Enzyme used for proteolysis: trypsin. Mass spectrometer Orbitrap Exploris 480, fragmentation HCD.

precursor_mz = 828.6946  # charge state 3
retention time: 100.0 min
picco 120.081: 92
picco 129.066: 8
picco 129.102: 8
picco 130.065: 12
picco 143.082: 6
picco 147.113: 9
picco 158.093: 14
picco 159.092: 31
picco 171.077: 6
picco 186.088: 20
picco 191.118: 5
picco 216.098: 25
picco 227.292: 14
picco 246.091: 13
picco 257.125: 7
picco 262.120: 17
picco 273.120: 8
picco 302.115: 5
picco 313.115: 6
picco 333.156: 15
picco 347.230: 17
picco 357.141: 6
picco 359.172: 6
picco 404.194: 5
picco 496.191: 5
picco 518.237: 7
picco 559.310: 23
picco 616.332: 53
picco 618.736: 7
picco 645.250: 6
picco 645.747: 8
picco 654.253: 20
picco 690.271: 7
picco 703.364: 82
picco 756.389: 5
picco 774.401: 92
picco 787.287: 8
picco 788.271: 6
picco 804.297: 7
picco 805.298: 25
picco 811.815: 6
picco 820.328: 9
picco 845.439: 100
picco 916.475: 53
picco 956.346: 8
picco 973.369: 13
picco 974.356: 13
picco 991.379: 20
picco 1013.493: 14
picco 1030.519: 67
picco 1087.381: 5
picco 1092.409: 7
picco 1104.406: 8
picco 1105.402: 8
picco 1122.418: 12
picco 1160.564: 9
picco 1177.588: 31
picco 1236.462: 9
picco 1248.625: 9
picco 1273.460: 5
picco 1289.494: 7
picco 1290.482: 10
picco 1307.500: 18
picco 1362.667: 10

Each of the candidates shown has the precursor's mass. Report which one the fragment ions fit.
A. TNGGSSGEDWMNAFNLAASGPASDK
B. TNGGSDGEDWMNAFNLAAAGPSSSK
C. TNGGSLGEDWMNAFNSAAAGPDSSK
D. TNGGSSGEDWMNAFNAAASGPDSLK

Option: D; peptide: TNGGSSGEDWMNAFNAAASGPDSLK.

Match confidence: almost certain, 99%
Ions assigned:
- imm F, 120.081
- y1-H2O, 129.102
- int(AA), 143.082
- y1, 147.113
- int(NA-CO), 158.093
- imm W, 159.092
- int(NA), 186.088
- b2, 216.098
- int(MN), 246.091
- int(NAA), 257.125
- int(FN), 262.120
- b3, 273.120
- int(DW), 302.115
- b4-NH3, 313.115
- int(NAF), 333.156
- y3, 347.230
- int(SGPD), 357.141
- int(AFNA), 404.194
- y5, 559.310
- y6, 616.332
- b8, 690.271
- y7, 703.364
- y8-H2O, 756.389
- y8, 774.401
- b9-H2O, 787.287
- b9-NH3, 788.271
- b9, 805.298
- y9, 845.439
- y10, 916.475
- b10-H2O, 973.369
- b10-NH3, 974.356
- b10, 991.379
- y11-NH3, 1013.493
- y11, 1030.519
- b11-H2O, 1104.406
- b11-NH3, 1105.402
- b11, 1122.418
- y12-NH3, 1160.564
- y12, 1177.588
- b12, 1236.462
- y13, 1248.625
- b13-H2O, 1289.494
- b13-NH3, 1290.482
- b13, 1307.500
- y14, 1362.667